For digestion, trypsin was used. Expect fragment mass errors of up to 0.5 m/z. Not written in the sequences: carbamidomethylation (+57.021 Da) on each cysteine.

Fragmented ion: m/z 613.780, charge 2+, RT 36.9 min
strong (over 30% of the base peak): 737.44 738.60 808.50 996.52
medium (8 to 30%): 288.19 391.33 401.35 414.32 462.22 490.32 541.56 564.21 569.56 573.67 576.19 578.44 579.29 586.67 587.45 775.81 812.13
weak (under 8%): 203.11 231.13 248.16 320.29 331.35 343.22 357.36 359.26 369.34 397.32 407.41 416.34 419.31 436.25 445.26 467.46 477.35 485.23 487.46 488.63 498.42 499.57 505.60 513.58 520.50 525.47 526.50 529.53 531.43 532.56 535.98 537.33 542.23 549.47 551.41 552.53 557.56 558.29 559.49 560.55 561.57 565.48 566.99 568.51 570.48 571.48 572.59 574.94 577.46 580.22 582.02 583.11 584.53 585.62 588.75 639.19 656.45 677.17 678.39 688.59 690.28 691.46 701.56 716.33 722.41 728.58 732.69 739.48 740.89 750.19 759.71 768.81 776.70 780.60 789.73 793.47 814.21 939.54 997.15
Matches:
1) VMGMAPYGDASK: 0.99
Explained intensity: 43%
Bonds covered: 6 of 11
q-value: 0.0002
Neutral mass: 1225.545 Da
Annotated peaks:
* 231.13 = b2
* 288.19 = b3
* 391.33 = a4
* 401.35 = b4-H2O
* 419.31 = b4
* 462.22 = a5
* 477.35 = y5
* 490.32 = b5
* 564.21 = y11++
* 737.44 = y7
* 738.60 = y7 M+1
* 808.50 = y8
* 939.54 = y9
* 996.52 = y10